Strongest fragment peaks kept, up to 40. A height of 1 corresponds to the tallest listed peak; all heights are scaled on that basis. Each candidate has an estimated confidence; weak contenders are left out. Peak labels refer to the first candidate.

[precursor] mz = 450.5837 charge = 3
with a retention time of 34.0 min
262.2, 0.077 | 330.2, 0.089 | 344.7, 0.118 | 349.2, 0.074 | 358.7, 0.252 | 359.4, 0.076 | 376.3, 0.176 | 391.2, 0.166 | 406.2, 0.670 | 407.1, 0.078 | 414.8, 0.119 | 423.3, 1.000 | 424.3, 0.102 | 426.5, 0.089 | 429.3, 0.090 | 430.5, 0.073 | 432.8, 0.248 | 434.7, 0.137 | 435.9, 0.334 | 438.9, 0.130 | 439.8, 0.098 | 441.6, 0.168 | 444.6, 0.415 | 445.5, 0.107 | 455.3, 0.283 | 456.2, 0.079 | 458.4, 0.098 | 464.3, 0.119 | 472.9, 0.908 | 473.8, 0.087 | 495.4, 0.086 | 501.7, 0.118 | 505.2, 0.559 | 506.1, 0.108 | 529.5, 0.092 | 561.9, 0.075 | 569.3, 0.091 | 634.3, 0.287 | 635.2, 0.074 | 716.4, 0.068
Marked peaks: y2 +SR at 262.2, y3 +S at 349.2, y4 +G at 406.2, y5 +V at 505.2, y6 +E at 634.3, y7^2 +F at 391.2, b2 +K(+229.16)P at 455.3, b3 +N at 569.3, b4 +F at 716.4, b4^2 at 358.7, b5^2 +E at 423.3, b6^2 +V at 472.9, b7^2 +G at 501.7, a1 at 330.2, p-H2O^3 at 444.6, y4 M+1 at 407.1, b2 M+1 at 456.2, y5 M+1 at 506.1, y6 M+1 at 635.2
Top candidate: K(+229.16)PNFEVGSSR [very likely, 95%]
Modified residues: a TMT 6/10/11-plex tag on K1; Chemical formula: C56[13C]4H97N16[15N]O18; Calculated mass: 1348.7302 Da; Intensity explained: 67%; Bonds covered: 7 of 9; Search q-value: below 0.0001; Protein match: Anamorsin (CIAPIN1, Q6FI81); Protein positions: 163-172; Species: Homo sapiens; Precursor neutral mass: 1348.729 Da

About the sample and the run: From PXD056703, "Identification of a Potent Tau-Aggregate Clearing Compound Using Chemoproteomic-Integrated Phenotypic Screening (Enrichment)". Sample species: Homo sapiens. The sample: strain: SH-SY5Y; material: cell lysate; extract: streptavidin enrichment of probe-labelled proteins. Digestion protease: trypsin. Acquired on Orbitrap Fusion Lumos with CID. Fragment m/z values are accurate only to about 0.5.